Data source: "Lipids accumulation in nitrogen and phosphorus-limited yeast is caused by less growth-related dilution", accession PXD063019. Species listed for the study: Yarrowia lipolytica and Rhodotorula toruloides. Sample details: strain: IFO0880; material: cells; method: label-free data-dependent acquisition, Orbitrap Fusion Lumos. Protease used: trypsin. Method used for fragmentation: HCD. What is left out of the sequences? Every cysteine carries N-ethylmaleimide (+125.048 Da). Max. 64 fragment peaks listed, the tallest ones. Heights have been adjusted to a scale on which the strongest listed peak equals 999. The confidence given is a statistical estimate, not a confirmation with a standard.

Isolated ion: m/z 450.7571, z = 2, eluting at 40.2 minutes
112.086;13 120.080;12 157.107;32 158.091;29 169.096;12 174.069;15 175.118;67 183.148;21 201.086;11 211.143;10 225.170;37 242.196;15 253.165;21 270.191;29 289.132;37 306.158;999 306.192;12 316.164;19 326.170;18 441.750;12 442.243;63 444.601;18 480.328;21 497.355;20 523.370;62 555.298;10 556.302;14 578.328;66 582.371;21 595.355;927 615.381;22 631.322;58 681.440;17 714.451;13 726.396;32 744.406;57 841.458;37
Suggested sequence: RLPLDMR - 95%
Modifications: none
Formula: C38H69N13O10S
Calculated mass: 899.5011 Da
Error: -1.6 ppm
Share of listed intensity explained: 88%
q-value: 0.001
Stretches of unproven order: P3-L4
Explained peaks: 112.086 -> R-NH3 immonium, 157.107 -> y1-H2O, 158.091 -> y1-NH3, 175.118 -> y1, 183.148 -> internal-LP-CO, 211.143 -> internal-LP, 242.196 -> a2, 253.165 -> b2-NH3, 270.191 -> b2, 289.132 -> y2-NH3, 306.158 -> y2, 316.164 -> y5 2+, 326.170 -> internal-PLD, 441.750 -> precursor-H2O 2+, 442.243 -> precursor-NH3 2+, 480.328 -> b4, 578.328 -> b5-NH3, 595.355 -> b5, 631.322 -> y5, 726.396 -> b6, 744.406 -> y6